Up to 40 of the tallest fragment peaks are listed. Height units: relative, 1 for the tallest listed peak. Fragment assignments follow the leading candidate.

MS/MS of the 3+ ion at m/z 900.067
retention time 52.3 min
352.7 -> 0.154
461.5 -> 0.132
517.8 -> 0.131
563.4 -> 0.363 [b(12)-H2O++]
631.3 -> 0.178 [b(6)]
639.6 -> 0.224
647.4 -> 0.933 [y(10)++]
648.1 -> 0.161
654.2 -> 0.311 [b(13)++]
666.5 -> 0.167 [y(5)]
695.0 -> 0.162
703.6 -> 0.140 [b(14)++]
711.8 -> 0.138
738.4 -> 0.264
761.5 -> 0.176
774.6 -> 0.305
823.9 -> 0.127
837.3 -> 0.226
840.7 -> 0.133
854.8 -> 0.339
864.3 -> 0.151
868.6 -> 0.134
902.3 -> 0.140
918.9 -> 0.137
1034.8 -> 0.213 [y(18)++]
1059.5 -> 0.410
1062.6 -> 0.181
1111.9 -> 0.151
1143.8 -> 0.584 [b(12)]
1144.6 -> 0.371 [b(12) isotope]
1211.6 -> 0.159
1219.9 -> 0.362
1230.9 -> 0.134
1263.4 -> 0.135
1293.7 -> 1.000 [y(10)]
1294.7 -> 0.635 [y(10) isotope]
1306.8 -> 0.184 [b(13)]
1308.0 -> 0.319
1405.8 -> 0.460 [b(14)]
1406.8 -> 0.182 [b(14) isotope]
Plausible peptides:
  NPGAQYPVSATGYVPYGM[+15.9949]YEQM[+15.9949]SR - 60%
Measured neutral mass: 2697.179 Da

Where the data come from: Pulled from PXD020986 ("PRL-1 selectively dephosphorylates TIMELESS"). The sample was prepared from Drosophila melanogaster. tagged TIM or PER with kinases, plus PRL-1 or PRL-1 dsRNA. Enzymatic digestion was performed using trypsin. Spectra from LTQ Orbitrap Elite, fragmentation method CID. Fragment tolerance: 0.5 m/z.